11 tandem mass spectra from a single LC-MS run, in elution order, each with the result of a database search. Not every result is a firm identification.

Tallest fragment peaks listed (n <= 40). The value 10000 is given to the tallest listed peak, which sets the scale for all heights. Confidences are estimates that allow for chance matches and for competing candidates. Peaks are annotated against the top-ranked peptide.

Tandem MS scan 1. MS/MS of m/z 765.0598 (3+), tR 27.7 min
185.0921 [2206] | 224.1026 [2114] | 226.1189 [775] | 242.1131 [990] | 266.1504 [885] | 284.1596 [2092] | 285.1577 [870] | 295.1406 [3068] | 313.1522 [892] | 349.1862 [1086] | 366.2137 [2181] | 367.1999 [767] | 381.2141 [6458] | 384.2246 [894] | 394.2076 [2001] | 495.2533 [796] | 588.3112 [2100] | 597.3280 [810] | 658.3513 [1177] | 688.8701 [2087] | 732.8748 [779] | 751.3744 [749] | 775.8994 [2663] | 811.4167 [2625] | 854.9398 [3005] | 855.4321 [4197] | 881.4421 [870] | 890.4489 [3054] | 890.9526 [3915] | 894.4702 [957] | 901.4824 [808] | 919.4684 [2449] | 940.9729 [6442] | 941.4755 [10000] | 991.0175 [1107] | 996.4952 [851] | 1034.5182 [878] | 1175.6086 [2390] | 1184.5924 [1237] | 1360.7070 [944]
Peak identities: 658.3513 [y6], 688.8701 [y13 2+], 775.8994 [y15 2+], 811.4167 [y16 2+], 854.9398 [y17 2+], 890.4489 [y18 2+], 940.9729 [y19 2+], 226.1189 [b3], 313.1522 [b4], 894.4702 [y8-NH3], 1175.6086 [y11-NH3], 588.3112 [y11-NH3 2+], 881.4421 [y18-H2O 2+], 295.1406 [b4-H2O], 394.2076 [b5-H2O], 495.2533 [b6-H2O], 285.1577 [a4], 185.0921 [internal-PS], 224.1026 [internal-GPS-H2O], 242.1131 [internal-GPS], 266.1504 [internal-PSV-H2O], 284.1596 [internal-PSV], 890.9526 [y18 2+ iso1], 941.4755 [y19 2+ iso1]
Suggested sequence: AGPSVTASASSPSPPSPRPSTPTR isolated at M+1 [high, 90%]
Explained intensity: 69%
Bonds covered: 9 of 23
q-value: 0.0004
Protein's organism: Leishmania mexicana
Precursor neutral mass: 2292.158 Da (M+1 peak)
Order not fixed by the main ion series: A1-P3, P12-R18, P19-R24

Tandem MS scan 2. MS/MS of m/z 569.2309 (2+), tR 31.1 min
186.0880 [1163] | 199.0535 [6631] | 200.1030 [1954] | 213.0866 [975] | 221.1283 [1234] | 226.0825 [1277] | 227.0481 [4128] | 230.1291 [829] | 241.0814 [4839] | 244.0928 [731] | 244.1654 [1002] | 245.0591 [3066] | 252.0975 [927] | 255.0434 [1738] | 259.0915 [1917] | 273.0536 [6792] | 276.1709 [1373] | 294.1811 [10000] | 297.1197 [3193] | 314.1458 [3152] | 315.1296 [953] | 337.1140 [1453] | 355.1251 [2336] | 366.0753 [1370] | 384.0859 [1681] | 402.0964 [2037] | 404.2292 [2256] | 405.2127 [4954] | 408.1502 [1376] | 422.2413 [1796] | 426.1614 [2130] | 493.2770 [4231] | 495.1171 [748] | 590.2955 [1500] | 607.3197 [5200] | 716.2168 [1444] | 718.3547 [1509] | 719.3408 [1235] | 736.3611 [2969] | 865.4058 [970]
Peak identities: 294.1811 [y2], 422.2413 [y3], 493.2770 [y4], 607.3197 [y5], 736.3611 [y6], 865.4058 [y7], 273.0536 [b2], 402.0964 [b3], 716.2168 [b6], 276.1709 [y2-H2O], 404.2292 [y3-H2O], 405.2127 [y3-NH3], 590.2955 [y5-NH3], 718.3547 [y6-H2O], 719.3408 [y6-NH3], 255.0434 [b2-H2O], 384.0859 [b3-H2O], 245.0591 [a2], 186.0880 [internal-NA], 200.1030 [internal-AQ], 226.0825 [internal-EN-H2O], 241.0814 [internal-EE-H2O], 244.0928 [internal-EN], 259.0915 [internal-EE], 297.1197 [internal-ENA-H2O], 314.1458 [internal-NAQ], 315.1296 [internal-ENA]
Suggested sequence: C(+39.99)EEENAQFK [moderate, 75%]
Precursor neutral mass: 1136.447 Da

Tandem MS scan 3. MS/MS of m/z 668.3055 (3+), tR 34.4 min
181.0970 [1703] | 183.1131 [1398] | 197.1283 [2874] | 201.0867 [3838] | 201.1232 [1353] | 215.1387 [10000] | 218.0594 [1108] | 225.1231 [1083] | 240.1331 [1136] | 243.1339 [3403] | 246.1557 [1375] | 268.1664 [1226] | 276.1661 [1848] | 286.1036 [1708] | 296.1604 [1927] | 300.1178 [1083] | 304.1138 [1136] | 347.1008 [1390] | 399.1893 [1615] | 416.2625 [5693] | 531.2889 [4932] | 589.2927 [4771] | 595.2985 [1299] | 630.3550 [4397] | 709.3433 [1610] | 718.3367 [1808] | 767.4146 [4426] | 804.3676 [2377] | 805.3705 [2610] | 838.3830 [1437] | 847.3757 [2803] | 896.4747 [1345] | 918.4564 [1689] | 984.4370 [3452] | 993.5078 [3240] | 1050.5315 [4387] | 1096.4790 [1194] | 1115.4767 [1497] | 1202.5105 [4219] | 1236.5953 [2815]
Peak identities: 246.1557 [y2], 416.2625 [y4], 531.2889 [y5], 630.3550 [y6], 767.4146 [y7], 993.5078 [y9], 1050.5315 [y10], 1236.5953 [y12], 243.1339 [b2], 225.1231 [b2-H2O], 296.1604 [b3-H2O], 215.1387 [a2], 201.0867 [internal-AE], 218.0594 [internal-C(+57.02)G], 347.1008 [internal-C(+57.02)GE]
Suggested sequence: ELAEYC(+57.02)GEGPEHVDAVAR isolated at M+1 [very high, 99%]
Explained intensity: 52%
Bonds covered: 9 of 17
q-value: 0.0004
Protein's organism: Leishmania mexicana
Precursor neutral mass: 2001.895 Da (M+1 peak)
Order not fixed by the main ion series: E1-L2, A3-C6, G7-E8, P10-E11, A15-V16, A17-R18

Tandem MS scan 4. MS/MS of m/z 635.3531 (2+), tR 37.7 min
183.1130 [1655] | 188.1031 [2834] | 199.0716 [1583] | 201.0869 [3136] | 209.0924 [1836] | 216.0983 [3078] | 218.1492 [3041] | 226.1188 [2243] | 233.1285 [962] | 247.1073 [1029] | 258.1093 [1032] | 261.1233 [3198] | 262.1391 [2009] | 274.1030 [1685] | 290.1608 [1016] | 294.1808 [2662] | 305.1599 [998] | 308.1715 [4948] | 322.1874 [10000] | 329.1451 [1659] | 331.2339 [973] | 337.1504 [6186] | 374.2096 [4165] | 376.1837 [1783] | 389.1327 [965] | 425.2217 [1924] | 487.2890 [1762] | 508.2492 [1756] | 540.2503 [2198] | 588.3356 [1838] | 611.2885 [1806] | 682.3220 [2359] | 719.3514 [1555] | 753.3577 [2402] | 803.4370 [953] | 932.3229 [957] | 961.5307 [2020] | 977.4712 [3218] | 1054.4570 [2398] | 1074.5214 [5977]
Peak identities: 262.1391 [y2], 376.1837 [y3], 588.3356 [y5], 961.5307 [y8], 308.1715 [b3], 290.1608 [b3-H2O]
Suggested sequence: IGHPYLLVNDK isolated at M+1 [moderate, 65%]
Precursor neutral mass: 1268.692 Da (M+1 peak)

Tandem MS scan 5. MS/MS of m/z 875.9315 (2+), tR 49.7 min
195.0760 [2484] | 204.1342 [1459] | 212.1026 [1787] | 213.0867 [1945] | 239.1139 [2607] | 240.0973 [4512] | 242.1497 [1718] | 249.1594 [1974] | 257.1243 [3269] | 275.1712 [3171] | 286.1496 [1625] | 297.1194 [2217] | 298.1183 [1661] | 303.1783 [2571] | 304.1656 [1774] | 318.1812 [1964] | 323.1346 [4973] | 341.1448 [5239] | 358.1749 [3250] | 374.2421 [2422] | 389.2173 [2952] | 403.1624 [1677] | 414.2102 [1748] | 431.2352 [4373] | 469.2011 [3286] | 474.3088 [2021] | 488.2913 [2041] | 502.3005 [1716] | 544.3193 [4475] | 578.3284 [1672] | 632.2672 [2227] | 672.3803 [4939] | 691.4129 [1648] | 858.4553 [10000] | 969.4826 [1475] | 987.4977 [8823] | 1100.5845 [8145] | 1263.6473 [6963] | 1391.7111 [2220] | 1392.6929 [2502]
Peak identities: 303.1783 [y2], 431.2352 [y3], 544.3193 [y4], 672.3803 [y5], 858.4553 [y6], 987.4977 [y7], 1100.5845 [y8], 1263.6473 [y9], 1391.7111 [y10], 286.1496 [y2-NH3], 414.2102 [y3-NH3], 969.4826 [y7-H2O], 213.0867 [b2-H2O], 341.1448 [b3-H2O], 469.2011 [b4-H2O], 632.2672 [b5-H2O], 242.1497 [internal-QI], 257.1243 [internal-QQ], 358.1749 [internal-TQQ]
Suggested sequence: ETQQYLEWQIQQR isolated at M+1 [very high, 99%]
Explained intensity: 61%
Bonds covered: 9 of 12
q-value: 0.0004
Protein's organism: Leishmania mexicana
Precursor neutral mass: 1749.848 Da (M+1 peak)
Order not fixed by the main ion series: E1-Q3, Q12-R13

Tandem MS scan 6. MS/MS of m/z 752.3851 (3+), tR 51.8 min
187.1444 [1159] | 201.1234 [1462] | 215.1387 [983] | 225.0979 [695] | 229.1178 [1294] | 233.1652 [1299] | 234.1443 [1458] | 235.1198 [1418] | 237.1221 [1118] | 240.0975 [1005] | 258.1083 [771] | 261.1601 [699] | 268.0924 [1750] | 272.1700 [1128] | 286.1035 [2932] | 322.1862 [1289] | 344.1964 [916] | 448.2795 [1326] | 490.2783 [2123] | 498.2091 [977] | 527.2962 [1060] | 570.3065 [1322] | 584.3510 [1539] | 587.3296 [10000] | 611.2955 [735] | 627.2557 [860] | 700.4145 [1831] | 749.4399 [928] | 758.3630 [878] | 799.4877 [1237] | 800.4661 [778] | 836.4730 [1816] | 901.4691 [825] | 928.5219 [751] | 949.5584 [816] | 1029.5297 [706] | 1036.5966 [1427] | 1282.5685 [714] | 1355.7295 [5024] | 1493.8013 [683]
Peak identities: 322.1862 [y2], 490.2783 [y4], 587.3296 [y5], 700.4145 [y6], 799.4877 [y7], 928.5219 [y8], 1355.7295 [y12], 570.3065 [y5-NH3], 498.2091 [internal-SC(+57.02)IH]
Suggested sequence: TAVESC(+57.02)IHPTTQEVIPPAFR isolated at M+2 [high, 90%]
Explained intensity: 41%
Bonds covered: 7 of 19
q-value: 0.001
Protein's organism: Leishmania mexicana
Precursor neutral mass: 2254.133 Da (M+2 peak)
Order not fixed by the main ion series: T1-H8, P9-Q12, P17-A18, F19-R20

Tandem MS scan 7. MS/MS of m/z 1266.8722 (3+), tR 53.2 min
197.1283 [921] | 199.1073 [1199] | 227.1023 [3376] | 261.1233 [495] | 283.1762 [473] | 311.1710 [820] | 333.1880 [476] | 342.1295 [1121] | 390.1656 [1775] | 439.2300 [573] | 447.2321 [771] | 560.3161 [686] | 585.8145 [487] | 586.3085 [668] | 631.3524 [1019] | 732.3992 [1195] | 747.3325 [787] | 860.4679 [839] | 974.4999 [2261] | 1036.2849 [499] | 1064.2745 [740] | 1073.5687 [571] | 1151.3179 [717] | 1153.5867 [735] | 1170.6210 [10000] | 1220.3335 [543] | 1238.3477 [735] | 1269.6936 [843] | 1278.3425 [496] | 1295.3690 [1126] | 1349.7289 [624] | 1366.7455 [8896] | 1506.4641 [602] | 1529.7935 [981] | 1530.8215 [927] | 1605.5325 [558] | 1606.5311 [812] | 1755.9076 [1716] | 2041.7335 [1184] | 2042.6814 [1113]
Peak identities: 333.1880 [y3], 447.2321 [y4], 560.3161 [y5], 631.3524 [y6], 732.3992 [y7], 860.4679 [y8], 974.4999 [y9], 1073.5687 [y10], 1170.6210 [y11], 585.8145 [y11 2+], 1269.6936 [y12], 1366.7455 [y13], 1755.9076 [y16], 1064.2745 [b8], 1151.3179 [b9], 1238.3477 [b10], 1295.3690 [b11], 1506.4641 [b14], 1605.5325 [b15], 1153.5867 [y11-NH3], 1349.7289 [y13-NH3], 1220.3335 [b10-H2O], 1278.3425 [b11-NH3], 1036.2849 [a8], 197.1283 [internal-PV], 199.1073 [internal-PE-CO], 227.1023 [internal-PE], 261.1233 [internal-YP], 311.1710 [internal-PVN], 342.1295 [internal-DPE], 390.1656 [internal-PEY], 439.2300 [internal-PVNQ], 1606.5311 [b15 iso1]
Suggested sequence: N(+0.98)GC(+57.02)NC(+57.02)C(+57.02)C(+57.02)HSSGPGGVSSFDPEYPVPVNQTALNASR isolated at M+2 [moderate, 75%]; else NGC(+57.02)N(+0.98)C(+57.02)C(+57.02)C(+57.02)HSSGPGGVSSFDPEYPVPVNQTALNASR isolated at M+2 [very low, 15%]
Protein's organism: Leishmania mexicana
Precursor neutral mass: 3797.595 Da (M+2 peak)

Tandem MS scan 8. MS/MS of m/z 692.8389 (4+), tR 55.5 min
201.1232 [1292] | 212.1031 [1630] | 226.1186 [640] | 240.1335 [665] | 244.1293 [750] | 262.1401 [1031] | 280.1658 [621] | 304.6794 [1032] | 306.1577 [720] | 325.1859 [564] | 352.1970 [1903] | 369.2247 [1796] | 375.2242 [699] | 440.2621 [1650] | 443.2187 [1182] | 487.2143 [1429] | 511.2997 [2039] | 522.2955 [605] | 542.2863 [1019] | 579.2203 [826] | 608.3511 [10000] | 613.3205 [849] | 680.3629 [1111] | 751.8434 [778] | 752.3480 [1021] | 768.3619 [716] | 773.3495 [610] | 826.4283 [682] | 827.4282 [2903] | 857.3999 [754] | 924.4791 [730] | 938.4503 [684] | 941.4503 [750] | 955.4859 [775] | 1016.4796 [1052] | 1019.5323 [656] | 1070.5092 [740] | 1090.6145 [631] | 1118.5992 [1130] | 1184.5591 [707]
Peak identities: 369.2247 [y3], 440.2621 [y4], 511.2997 [y5], 608.3511 [y6], 304.6794 [y6 2+], 826.4283 [y8], 941.4503 [y9], 244.1293 [b2], 487.2143 [b5], 924.4791 [b9], 751.8434 [b13 2+], 857.3999 [b15 2+], 352.1970 [y3-NH3], 226.1186 [b2-H2O], 212.1031 [internal-PN], 240.1335 [internal-PAA], 325.1859 [internal-PNI], 579.2203 [internal-HYYD], 752.3480 [b13 2+ iso1], 827.4282 [y8 iso1]
Suggested sequence: KN(+0.98)AGDPNILHYYDPNIDSMPAAPPR isolated at M+1 [high, 90%]
Explained intensity: 66%
Bonds covered: 11 of 24
Protein's organism: Leishmania mexicana
Precursor neutral mass: 2767.326 Da (M+1 peak)
Order not fixed by the main ion series: K1-N2, A3-D5, P6-L9, H10-D13, P14-N15, S18-M19, P23-R25

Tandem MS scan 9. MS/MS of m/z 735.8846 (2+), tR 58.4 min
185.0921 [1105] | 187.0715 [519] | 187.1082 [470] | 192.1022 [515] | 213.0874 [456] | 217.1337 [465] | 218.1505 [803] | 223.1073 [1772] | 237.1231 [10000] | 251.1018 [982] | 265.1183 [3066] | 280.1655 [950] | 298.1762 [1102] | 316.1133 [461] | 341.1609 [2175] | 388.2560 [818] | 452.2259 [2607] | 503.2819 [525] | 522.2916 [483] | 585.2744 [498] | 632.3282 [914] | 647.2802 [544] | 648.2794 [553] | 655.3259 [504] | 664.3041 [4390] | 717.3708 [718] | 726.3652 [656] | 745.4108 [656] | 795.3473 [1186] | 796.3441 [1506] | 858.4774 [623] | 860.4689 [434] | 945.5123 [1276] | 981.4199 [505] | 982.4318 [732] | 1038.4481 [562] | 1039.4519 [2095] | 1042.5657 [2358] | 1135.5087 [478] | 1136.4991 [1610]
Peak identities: 218.1505 [y2], 388.2560 [y4], 503.2819 [y5], 632.3282 [y6], 745.4108 [y7], 945.5123 [y9], 1042.5657 [y10], 265.1183 [b2], 237.1231 [a2], 726.3652 [precursor-H2O 2+], 185.0921 [internal-PS], 187.0715 [internal-DA], 280.1655 [internal-PSL-H2O], 298.1762 [internal-PSL], 316.1133 [internal-EDA], 655.3259 [internal-PSLIED]
Suggested sequence: TYYPSLIEDAVAK isolated at M+1 [very high, 99%]
Explained intensity: 49%
Bonds covered: 8 of 12
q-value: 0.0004
Protein's organism: Leishmania mexicana
Precursor neutral mass: 1469.755 Da (M+1 peak)
Order not fixed by the main ion series: T1-Y2, S5-L6, A10-V11, A12-K13

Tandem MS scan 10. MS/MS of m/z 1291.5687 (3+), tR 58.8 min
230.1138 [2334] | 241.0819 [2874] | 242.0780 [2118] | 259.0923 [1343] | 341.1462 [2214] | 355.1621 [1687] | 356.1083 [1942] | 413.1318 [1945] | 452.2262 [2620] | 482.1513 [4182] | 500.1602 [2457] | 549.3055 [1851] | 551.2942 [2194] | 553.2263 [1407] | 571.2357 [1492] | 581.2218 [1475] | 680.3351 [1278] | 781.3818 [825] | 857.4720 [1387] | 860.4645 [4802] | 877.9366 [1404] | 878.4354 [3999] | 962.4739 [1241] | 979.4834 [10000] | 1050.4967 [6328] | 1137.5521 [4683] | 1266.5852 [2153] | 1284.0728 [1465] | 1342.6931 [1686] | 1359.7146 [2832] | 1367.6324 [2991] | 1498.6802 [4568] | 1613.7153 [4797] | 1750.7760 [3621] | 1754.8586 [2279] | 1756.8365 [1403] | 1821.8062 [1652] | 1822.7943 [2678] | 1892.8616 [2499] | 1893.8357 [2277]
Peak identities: 452.2262 [y3], 551.2942 [y4], 680.3351 [y5], 781.3818 [y6], 979.4834 [y8], 1137.5521 [y10], 1266.5852 [y11], 1367.6324 [y12], 1498.6802 [y13], 1613.7153 [y14], 1750.7760 [y15], 1821.8062 [y16], 1892.8616 [y17], 259.0923 [b2], 241.0819 [b2-H2O], 356.1083 [b3-H2O], 413.1318 [b4-H2O], 500.1602 [b5-H2O], 230.1138 [internal-TQ], 1822.7943 [y16 iso1]
Suggested sequence: EEDGSVGATQMSIGLTDTADAAHDMTESAPTTEVYNR isolated at M+2 [high, 85%]; else EEDGSVGATQ(+0.98)MSIGLTDTADAAHDMTESAPTTEVYNR isolated at M+1 [very low, 5%]
Deamidation and a 13C precursor both add about 1 Da.
Explained intensity: 56%
Bonds covered: 14 of 36
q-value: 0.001
Protein's organism: Leishmania mexicana
Precursor neutral mass: 3871.684 Da (M+2 peak)
Order not fixed by the main ion series: D3-D20, S28-A29, P30-T31, Y35-R37

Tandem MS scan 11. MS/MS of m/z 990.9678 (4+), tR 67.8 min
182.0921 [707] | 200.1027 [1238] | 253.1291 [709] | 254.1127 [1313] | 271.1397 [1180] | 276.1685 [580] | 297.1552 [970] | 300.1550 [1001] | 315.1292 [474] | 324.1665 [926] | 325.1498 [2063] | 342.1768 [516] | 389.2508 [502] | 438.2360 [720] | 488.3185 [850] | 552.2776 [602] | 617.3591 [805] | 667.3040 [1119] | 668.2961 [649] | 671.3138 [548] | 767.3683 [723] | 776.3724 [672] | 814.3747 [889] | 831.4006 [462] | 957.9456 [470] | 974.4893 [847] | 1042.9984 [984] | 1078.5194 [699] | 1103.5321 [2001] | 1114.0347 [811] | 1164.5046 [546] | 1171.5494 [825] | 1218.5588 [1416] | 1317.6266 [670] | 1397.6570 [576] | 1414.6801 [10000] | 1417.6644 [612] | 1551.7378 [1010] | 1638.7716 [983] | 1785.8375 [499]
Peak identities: 276.1685 [y2], 389.2508 [y3], 488.3185 [y4], 617.3591 [y5], 974.4893 [y8], 1103.5321 [y9], 1218.5588 [y10], 1317.6266 [y11], 1414.6801 [y12], 1551.7378 [y13], 776.3724 [y13 2+], 1638.7716 [y14], 1785.8375 [y15], 957.9456 [y16 2+], 1042.9984 [y18 2+], 1078.5194 [y19 2+], 1114.0347 [y20 2+], 1171.5494 [y21 2+], 200.1027 [b2], 271.1397 [b3], 342.1768 [b4], 1397.6570 [y12-NH3], 767.3683 [y13-H2O 2+], 182.0921 [b2-H2O], 253.1291 [b3-H2O], 254.1127 [b3-NH3], 324.1665 [b4-H2O], 325.1498 [b4-NH3], 438.2360 [b5-NH3], 667.3040 [b7-H2O], 814.3747 [b8-H2O], 300.1550 [internal-ALD], 315.1292 [internal-DAAG]
Suggested sequence: QAAALDDFKESEEALDAAGIEFSHPVDENNEEVLTR isolated at M+1 [very high, 99%]
Explained intensity: 90%
Bonds covered: 20 of 35
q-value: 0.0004
Precursor neutral mass: 3959.842 Da (M+1 peak)
Order not fixed by the main ion series: Q1-A2, L5-L15, G19-I20, N29-E31, T35-R36

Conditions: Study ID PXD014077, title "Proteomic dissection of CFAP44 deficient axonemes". Organism of origin: Leishmania mexicana MHOM/GT/2001/U1103. The sample: strain: MHOM/GT/2001/U1103 Cas9 T7; material: flagellar skeletons (axonemes) of promastigotes; genotype: parental (Cas9 T7); extract: detergent- and salt-insoluble flagellar skeleton fraction. Enzymatic digestion was performed using trypsin. Fragmentation: HCD; instrument: Q Exactive.